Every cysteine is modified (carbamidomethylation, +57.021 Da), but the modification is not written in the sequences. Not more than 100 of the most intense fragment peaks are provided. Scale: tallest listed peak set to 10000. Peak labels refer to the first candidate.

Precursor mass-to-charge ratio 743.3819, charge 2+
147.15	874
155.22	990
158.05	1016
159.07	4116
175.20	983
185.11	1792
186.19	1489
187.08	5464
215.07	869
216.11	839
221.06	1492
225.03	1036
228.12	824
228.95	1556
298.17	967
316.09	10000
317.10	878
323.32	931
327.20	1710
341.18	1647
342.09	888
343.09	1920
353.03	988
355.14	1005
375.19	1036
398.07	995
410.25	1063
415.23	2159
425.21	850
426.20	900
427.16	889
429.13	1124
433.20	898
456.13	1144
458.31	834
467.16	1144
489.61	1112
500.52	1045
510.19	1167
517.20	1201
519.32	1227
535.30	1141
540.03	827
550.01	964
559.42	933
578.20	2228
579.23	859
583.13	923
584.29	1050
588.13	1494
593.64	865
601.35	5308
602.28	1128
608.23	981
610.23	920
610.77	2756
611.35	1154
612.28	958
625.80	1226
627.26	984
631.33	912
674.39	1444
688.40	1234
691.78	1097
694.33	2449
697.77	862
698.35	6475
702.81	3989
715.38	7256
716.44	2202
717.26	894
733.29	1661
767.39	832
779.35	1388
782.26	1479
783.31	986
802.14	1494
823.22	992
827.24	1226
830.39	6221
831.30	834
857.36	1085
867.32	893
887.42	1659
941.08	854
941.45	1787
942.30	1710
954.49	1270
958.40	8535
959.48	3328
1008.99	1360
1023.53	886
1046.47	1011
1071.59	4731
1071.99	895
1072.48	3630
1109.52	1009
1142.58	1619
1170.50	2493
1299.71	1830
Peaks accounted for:
y1+: 175.20
y3+: 375.19
y5+: 601.35
y6+: 715.38
y7+: 830.39
y8+: 958.40
y9+: 1071.59
y10+: 1170.50
y11+: 1299.71
b2+: 187.08
b3+: 316.09
b4+: 415.23
y1-NH3+: 158.05
y5-NH3+: 584.29
y6-NH3+: 698.35
y8-NH3+: 941.45
b3-H2O+: 298.17
a2+: 159.07
y5+ iso1: 602.28
y6+ iso1: 716.44
y7+ iso1: 831.30
y8+ iso1: 959.48
Peptide candidates: {"SVEVLQDNPELSR": 0.99}
Modified residues: none
Elemental formula: C62H104N18O24
Monoisotopic mass: 1484.7471 Da
Precursor mass error: +1.5 ppm
Matched intensity: 45%
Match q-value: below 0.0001
From protein: Cyclase/dehydrase (Tery_3955, Q10XP2)
Position in protein: 39-51
Measured neutral mass: 1484.749 Da
Order not shown by the fragments: S1-V2, P9-E10, L11-S12

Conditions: organism=Trichodesmium erythraeum IMS101. Experimental condition: strain: IMS101. enzyme=trypsin. Instrument used: Orbitrap Fusion. Fragment m/z values are accurate only to about 0.5.